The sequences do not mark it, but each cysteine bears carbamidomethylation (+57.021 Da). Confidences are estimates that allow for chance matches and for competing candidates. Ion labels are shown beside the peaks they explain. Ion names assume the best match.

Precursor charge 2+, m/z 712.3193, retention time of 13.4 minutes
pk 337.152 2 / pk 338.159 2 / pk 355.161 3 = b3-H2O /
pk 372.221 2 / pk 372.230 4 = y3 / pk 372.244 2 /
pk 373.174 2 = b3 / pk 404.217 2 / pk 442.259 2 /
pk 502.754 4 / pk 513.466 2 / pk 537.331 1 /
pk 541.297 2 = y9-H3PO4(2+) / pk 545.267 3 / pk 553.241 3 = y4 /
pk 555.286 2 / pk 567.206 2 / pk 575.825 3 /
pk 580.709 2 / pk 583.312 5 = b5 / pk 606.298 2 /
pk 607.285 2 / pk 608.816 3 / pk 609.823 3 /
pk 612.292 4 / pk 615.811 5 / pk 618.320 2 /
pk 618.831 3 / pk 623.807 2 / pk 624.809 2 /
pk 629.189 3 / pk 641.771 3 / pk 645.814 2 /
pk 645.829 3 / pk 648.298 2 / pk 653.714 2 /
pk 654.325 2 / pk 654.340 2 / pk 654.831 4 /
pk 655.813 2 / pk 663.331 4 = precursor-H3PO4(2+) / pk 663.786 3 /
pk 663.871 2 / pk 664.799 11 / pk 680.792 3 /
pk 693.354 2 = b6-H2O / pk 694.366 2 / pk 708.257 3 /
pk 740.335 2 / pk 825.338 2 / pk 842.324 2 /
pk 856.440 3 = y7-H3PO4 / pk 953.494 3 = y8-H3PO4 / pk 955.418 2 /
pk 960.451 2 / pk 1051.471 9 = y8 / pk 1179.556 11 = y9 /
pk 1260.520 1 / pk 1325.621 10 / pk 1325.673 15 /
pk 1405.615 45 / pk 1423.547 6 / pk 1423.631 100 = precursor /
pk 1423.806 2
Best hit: EDKPIQCT(ph)PQK
Estimated confidence: strong
Calculated mass: 1422.6214 Da | Intensity explained: 44% | Bond coverage: 5 of 10 | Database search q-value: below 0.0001 | Protein match: Terminal uridylyltransferase 7 (TUT7, Q5VYS8) | Location: 1407-1417 | Measured neutral mass: 1422.624 Da

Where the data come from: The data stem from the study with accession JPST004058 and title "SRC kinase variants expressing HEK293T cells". organism=Homo sapiens. The sample: strain: HEK293T; material: cell lysate; extract: TiO2 phosphopeptide enrichment; genotype: GFP only (control). Cleaved with trypsin.